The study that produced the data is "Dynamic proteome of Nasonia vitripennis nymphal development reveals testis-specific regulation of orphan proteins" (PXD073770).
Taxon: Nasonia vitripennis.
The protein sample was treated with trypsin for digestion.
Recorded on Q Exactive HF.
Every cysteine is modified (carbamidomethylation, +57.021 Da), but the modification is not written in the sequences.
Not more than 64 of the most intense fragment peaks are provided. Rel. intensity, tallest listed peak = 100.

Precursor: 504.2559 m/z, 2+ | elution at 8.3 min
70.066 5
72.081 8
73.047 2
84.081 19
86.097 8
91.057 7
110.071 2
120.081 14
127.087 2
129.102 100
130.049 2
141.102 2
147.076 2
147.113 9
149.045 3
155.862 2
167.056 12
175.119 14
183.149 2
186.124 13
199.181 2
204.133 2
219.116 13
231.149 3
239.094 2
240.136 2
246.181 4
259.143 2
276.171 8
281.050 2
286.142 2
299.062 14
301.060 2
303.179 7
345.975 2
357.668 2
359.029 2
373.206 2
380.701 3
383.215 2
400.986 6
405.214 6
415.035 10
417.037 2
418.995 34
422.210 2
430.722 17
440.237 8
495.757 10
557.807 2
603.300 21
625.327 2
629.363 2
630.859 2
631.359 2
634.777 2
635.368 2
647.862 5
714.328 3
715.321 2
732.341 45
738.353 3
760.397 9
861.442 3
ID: FKEYHQR
Confidence in the match: 0.99
Mods: none; Error: -1.2 ppm; Explained intensity: 34%; Bond coverage: 6 of 6; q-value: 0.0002; Species: Nasonia vitripennis; Observed mass: 1006.497 Da
Interpreted peaks: y1 at 175.119, y2 at 303.179, y3 at 440.237, y4 at 603.300, y5 at 732.341, y6(2+) at 430.722, b2 at 276.171, b3 at 405.214, y5-H2O at 714.328, y5-NH3 at 715.321, y5-H2O(2+) at 357.668, y6-NH3(2+) at 422.210, b2-NH3 at 259.143, K-NH3 immonium at 84.081, H immonium at 110.071, F immonium at 120.081